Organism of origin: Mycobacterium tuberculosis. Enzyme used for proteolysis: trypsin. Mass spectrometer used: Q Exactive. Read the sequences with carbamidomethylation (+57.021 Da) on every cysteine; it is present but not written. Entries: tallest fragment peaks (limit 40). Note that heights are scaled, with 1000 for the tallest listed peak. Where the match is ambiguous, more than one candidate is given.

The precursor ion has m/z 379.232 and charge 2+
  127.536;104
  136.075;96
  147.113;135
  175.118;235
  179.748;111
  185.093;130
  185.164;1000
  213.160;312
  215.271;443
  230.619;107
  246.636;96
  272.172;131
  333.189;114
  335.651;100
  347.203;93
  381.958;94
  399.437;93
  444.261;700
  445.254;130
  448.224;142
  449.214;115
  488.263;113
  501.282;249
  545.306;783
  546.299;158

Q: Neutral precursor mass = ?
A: 756.449 Da, calculated as (m/z − 1.00728) × 2.

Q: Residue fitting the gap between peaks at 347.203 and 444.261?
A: The spacing comes out at 97.058. That corresponds to proline (P), residue mass 97.053.

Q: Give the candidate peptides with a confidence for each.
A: VITPATR
Match probability: 95%

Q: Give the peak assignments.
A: {"y1": 175.118, "a2": 185.164, "b2": 213.160, "y3": 347.203, "y4": 444.261, "y5": 545.306}

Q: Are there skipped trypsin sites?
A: Count: 0.

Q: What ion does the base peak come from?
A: m/z 185.164: a2, the first 2 residues (VI), charge 1+, minus CO.

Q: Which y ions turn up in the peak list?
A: y1, y3, y4 and y5.

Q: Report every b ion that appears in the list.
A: b2.